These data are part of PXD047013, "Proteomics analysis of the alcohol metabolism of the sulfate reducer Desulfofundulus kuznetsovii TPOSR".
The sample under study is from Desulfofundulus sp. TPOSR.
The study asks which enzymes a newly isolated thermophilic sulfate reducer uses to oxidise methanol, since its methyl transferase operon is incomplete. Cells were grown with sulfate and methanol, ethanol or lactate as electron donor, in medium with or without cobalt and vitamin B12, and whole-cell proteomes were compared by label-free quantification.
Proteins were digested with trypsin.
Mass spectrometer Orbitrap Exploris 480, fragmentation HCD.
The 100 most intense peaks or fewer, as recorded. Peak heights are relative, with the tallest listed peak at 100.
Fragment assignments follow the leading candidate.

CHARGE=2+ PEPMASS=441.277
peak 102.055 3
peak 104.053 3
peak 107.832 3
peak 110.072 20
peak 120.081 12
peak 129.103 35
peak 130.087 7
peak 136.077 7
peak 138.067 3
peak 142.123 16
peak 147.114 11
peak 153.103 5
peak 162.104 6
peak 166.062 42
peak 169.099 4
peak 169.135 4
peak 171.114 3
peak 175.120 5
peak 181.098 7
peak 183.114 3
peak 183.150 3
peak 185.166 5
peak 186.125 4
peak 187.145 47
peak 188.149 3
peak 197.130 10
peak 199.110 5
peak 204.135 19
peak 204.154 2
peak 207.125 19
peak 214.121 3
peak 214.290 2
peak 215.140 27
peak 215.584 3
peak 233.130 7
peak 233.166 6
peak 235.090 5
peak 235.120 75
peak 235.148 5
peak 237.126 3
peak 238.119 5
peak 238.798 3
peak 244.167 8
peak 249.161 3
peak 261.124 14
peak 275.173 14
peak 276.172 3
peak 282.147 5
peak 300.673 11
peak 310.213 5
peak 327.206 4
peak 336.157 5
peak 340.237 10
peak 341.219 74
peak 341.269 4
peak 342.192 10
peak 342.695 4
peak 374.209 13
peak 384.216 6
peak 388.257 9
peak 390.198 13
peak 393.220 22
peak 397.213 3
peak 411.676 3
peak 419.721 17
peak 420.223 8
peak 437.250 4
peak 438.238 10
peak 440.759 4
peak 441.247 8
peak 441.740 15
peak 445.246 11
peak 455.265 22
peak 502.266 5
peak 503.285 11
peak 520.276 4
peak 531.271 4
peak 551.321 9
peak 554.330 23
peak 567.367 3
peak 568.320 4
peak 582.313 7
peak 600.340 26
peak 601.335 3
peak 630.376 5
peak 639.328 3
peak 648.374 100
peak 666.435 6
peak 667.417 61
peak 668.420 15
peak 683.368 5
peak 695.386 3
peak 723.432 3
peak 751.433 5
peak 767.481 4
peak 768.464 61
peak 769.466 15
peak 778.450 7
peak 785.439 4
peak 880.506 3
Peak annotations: 147.11 y1 +K, 244.17 y2 +P, 341.22 y3 +P, 455.27 y4 +N, 554.33 y5 +V, 667.42 y6 +L, 768.46 y7 +T, 215.14 b2 +IT, 129.10 y1-H2O, 130.09 y1-NH3, 437.25 y4-H2O, 438.24 y4-NH3, 751.43 y7-NH3, 197.13 b2-H2O, 310.21 b3-H2O, 187.15 a2, 327.21 LVN internal, 188.15 a2 iso1, 668.42 y6 iso1, 769.47 y7 iso1
Top candidate: ITLVNPPK [almost certain, 99%]
Chemical formula: C41H72N10O11
Bonds covered: 7 of 7
Source protein: sulfate adenylyltransferase (SAMN02745219_03055, A0A1M6L4S9)
Position in protein: 155-162
Order not fixed by the main ion series: none